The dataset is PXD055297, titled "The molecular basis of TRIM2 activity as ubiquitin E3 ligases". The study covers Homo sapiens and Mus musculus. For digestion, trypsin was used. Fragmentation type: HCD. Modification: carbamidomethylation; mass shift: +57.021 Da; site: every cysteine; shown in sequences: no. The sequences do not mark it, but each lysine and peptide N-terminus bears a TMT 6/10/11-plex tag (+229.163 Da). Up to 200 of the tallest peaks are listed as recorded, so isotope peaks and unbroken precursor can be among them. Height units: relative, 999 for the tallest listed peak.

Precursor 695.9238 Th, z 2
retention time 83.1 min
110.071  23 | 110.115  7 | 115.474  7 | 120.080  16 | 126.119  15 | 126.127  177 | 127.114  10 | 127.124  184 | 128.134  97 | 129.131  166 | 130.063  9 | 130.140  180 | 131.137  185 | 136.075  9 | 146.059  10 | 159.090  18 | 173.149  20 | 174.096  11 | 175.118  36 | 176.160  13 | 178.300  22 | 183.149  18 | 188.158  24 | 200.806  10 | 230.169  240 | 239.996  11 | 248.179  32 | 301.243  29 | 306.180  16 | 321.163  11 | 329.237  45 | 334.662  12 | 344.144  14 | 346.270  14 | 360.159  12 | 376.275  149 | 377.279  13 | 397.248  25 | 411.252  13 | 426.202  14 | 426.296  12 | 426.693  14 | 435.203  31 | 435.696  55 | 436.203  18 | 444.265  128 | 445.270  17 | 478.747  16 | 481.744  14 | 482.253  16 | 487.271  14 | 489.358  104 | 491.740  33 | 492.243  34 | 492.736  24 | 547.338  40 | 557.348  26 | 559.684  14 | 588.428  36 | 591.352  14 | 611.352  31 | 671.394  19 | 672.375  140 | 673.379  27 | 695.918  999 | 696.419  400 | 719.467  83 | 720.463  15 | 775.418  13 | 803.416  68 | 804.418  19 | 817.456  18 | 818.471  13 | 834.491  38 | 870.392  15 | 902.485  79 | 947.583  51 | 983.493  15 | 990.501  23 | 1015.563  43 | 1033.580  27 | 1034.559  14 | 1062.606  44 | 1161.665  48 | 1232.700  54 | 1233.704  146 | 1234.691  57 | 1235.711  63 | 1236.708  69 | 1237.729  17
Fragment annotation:
- 376.275: y1
- 489.358: y2
- 588.428: y3
- 719.467: y4
- 834.491: y5
- 947.583: y6
- 1062.606: y7
- 329.237: b1
- 444.265: b2
- 557.348: b3
- 672.375: b4
- 803.416: b5
- 902.485: b6
- 1015.563: b7
- 301.243: a1
- 775.418: a5
- 695.918: parent 2+
- 344.144: int(DLD)
- 360.159: int(LDM)
- 230.169: intact tag
- 126.119: reporter
- 126.127: reporter
- 127.124: reporter
- 128.134: reporter
- 129.131: reporter
- 130.140: reporter
- 131.137: reporter
- 377.279: y1 iso1
- 445.270: b2 iso1
- 673.379: b4 iso1
- 696.419: parent 2+ iso1
- 804.418: b5 iso1
Putative peptide: VDLDMVLK (confidence 99%)
Mods: only the fixed ones
Molecular formula: C57[13C]8H113N11[15N]2O17S
Calculated mass: 1389.8307 Da
Explained intensity: 73%
Bonds covered: 7 of 7
Cleavage: one end was not made by the enzyme
Residues the ladder does not order: none